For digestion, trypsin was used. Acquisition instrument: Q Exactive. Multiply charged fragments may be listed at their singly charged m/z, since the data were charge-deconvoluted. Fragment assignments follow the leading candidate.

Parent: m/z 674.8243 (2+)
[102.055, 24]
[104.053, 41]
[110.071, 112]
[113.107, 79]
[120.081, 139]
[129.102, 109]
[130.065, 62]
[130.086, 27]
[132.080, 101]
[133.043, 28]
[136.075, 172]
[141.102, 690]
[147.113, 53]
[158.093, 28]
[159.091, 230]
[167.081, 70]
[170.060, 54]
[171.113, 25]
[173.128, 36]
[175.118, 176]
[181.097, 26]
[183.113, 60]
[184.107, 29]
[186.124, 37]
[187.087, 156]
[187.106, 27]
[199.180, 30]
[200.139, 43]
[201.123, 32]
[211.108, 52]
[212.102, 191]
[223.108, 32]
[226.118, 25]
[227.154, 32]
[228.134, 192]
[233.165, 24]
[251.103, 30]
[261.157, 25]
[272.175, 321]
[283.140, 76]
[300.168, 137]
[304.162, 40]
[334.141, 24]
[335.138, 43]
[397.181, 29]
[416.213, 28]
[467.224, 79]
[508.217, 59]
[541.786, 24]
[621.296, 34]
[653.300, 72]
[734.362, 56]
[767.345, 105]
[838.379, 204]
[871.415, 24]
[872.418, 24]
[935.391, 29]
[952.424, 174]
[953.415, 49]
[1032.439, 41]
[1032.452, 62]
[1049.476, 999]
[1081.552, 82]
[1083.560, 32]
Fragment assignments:
mz,ion
102.055,Imm-E
136.075,Imm-Y
158.093,y1-17
159.091,Imm-W
175.118,y1
184.107,internal PN-28
212.102,internal PN
272.175,a2
283.140,internal PNA
300.168,b2
304.162,y2
397.181,internal PNAN
467.224,y3
653.300,y4
767.345,y5
838.379,y6
935.391,y7-17
952.424,y7
1032.452,y8-17
1049.476,y8
Leading candidate: IWPNANWYER (secure)
Formula: C64H85N17O16
Theoretical neutral mass: 1347.6360 Da
Intensity explained: 52%
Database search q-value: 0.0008
Precursor neutral mass: 1347.634 Da